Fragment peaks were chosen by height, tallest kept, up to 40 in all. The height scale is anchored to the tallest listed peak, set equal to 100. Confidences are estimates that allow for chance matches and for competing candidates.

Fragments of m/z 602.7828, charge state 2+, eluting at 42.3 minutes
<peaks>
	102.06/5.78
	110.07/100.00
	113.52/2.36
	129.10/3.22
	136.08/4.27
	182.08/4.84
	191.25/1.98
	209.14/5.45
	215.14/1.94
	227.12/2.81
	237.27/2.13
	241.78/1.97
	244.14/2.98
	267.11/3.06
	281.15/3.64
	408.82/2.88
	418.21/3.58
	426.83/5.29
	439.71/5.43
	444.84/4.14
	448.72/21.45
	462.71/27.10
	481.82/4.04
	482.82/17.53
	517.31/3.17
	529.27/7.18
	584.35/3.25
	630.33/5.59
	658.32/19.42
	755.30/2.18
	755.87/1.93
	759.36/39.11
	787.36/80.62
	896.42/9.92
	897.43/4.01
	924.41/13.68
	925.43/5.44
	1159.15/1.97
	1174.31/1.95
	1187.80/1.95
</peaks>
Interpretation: SRVGEEEHVY
Confidence: 0.99
Modifications: none
Error: -0.8 ppm
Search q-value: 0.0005
Protein match: Paxillin (PXN, P49023)
Location: 109-118
Organism: Homo sapiens
Precursor neutral mass: 1203.551 Da
Matched peaks:
- 102.06: imm E
- 110.07: imm H
- 136.08: imm Y
- 182.08: y1
- 227.12: b2-NH3
- 244.14: b2
- 267.11: int. EH
- 281.15: y2
- 418.21: y3
- 462.71: b8²⁺
- 529.27: b5
- 630.33: a6
- 658.32: b6
- 759.36: a7
- 787.36: b7
- 896.42: a8
- 924.41: b8

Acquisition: The sample was prepared from Homo sapiens. These peptides were analyzed without prior protease digestion. Fragmentation technique: HCD.